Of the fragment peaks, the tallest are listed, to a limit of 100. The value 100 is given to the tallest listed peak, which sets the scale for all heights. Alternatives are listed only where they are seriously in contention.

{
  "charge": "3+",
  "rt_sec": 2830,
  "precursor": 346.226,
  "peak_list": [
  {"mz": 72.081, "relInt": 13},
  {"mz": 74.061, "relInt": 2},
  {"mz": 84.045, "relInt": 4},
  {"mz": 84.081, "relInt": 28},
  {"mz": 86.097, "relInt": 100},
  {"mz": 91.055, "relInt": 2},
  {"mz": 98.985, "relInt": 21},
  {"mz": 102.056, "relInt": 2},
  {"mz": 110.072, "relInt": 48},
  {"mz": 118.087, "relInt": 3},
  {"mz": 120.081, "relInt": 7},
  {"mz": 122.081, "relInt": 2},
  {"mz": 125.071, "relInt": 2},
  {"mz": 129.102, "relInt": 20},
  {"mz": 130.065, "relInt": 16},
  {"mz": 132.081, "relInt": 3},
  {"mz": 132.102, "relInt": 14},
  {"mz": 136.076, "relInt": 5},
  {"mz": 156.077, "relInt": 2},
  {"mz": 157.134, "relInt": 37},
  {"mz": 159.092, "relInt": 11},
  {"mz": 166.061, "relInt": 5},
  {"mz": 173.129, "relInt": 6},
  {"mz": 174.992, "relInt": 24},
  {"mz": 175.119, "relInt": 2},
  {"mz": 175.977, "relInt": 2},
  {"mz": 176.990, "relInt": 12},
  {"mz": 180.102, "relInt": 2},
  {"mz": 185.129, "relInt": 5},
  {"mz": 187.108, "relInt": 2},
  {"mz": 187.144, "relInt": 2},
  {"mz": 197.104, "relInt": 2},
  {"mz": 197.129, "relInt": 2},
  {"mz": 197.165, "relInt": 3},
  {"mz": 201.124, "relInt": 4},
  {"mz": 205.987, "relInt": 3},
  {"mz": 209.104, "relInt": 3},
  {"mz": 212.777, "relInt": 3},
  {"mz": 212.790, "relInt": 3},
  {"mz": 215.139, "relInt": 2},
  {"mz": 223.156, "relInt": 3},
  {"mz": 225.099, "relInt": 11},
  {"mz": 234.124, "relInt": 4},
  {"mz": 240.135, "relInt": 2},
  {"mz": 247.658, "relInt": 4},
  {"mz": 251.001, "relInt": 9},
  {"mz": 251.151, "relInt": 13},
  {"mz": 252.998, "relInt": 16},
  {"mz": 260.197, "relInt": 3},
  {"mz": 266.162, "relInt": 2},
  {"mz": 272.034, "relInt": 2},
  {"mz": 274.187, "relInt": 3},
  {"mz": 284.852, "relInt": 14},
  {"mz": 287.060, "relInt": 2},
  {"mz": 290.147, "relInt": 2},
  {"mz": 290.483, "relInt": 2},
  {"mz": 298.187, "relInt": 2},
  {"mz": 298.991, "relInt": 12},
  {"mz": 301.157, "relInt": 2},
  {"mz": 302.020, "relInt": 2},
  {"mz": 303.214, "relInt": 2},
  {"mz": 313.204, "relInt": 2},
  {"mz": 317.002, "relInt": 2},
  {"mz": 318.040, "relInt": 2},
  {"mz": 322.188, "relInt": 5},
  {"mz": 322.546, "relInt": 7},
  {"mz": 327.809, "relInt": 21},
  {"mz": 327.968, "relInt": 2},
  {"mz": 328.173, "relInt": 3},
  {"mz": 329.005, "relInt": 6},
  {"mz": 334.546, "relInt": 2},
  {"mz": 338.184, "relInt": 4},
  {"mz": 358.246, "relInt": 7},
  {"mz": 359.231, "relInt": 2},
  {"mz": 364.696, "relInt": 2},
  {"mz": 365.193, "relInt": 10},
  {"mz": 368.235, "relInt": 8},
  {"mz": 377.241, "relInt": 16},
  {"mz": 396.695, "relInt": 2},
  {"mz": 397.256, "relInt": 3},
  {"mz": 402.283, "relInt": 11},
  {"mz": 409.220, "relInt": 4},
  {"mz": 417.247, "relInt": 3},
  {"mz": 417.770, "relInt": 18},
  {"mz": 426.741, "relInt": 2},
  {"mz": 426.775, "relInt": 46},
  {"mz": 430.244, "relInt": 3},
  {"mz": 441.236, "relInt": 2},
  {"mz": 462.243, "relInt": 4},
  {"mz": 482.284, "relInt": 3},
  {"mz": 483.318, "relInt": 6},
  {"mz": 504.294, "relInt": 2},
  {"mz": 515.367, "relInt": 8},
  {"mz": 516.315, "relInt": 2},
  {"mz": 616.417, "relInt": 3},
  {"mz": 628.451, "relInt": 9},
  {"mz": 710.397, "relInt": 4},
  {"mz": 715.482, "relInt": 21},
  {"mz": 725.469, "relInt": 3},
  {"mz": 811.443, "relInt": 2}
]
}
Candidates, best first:
1. ALHSLLKRV (prob. 0.99)
Mods: none; Formula: C47H85N15O11; Calculated monoisotopic mass: 1035.6553 Da; Matched intensity: 54%; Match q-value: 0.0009; Organism: Homo sapiens; Stretches of unproven order: none
Annotated peaks: 72.081 is imm(V) | 84.081 is imm(K-NH3) | 86.097 is imm(L/I) | 110.072 is imm(H) | 118.087 is y1 | 157.134 is a2 | 173.129 is internal SL-CO | 185.129 is b2 | 197.104 is internal HS-CO | 201.124 is internal SL | 223.156 is internal LH-CO | 225.099 is internal HS | 251.151 is internal LH | 274.187 is y2 | 284.852 is y7^3 | 322.188 is b3 | 322.546 is y8^3 | 338.184 is internal LHS | 358.246 is y6^2 | 402.283 is y3 | 409.220 is b4 | 417.770 is y7-H2O^2 | 426.775 is y7^2 | 483.318 is y8^2 | 504.294 is b5-H2O | 515.367 is y4 | 628.451 is y5 | 715.482 is y6

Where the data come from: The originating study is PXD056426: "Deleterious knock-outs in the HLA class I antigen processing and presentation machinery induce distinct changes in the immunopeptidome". The sample comes from Homo sapiens. Sample details: strain: HAP1; material: cultured cells; extract: HLA class I immunopeptides (W6/32 immunoprecipitation). No enzymatic digestion preceded the measurement of these peptides. The instrument was Q Exactive HF, and the fragmentation method was HCD.